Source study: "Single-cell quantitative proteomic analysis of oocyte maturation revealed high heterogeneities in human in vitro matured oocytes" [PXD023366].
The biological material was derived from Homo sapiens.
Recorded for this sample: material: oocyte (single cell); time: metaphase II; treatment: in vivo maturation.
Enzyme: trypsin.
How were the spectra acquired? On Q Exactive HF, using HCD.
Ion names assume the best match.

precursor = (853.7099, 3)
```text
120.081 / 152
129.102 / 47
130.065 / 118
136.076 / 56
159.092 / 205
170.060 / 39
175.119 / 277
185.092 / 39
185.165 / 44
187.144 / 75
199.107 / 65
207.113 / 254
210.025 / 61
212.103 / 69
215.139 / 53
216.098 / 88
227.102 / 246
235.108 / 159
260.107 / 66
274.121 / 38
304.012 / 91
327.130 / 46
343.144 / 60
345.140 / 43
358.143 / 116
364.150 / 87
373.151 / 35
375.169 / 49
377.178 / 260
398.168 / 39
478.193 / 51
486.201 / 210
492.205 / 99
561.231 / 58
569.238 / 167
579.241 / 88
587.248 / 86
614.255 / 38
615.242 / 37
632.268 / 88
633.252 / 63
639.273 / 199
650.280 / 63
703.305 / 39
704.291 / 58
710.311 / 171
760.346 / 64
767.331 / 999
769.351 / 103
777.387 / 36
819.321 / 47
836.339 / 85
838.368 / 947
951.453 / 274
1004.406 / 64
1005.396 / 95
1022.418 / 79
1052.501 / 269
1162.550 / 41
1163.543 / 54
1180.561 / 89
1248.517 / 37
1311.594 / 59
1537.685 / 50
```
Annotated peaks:
175.119: y1
377.178: y3
492.205: y4
639.273: y5
710.311: y6
767.331: y7
838.368: y8
951.453: y9
1052.501: y10
1180.561: y11
1311.594: y12
1537.685: y14
769.351: y14^2
235.108: b2
364.150: b3
478.193: b4
579.241: b5
650.280: b6
836.339: b8
1022.418: b9
1248.517: b11
1162.550: y11-18
1163.543: y11-17
760.346: y14-18^2
561.231: b5-18
632.268: b6-18
633.252: b6-17
703.305: b7-18
704.291: b7-17
819.321: b8-17
1004.406: b9-18
1005.396: b9-17
207.113: a2
187.144: internal TL-28
199.107: internal PE-28
215.139: internal TL
216.098: internal NT
227.102: internal PE
260.107: internal MQ
327.130: internal ENT-18
345.140: internal ENT
358.143: internal PEM
373.151: internal ADW
486.201: internal PEMQ
587.248: internal PEMQT
120.081: immonium F
159.092: immonium W
Ranked matches:
1. SFENTAADWPEMQTLAGAFDSDR (99%)
PTMs: none
Theoretical neutral mass: 2558.1020 Da
Error: +2.3 ppm
Explained intensity: 87%
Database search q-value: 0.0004
Protein's organism: Homo sapiens
Neutral mass: 2558.108 Da
Residues the ladder does not order: S1-F2, A7-D8, P10-E11, S21-D22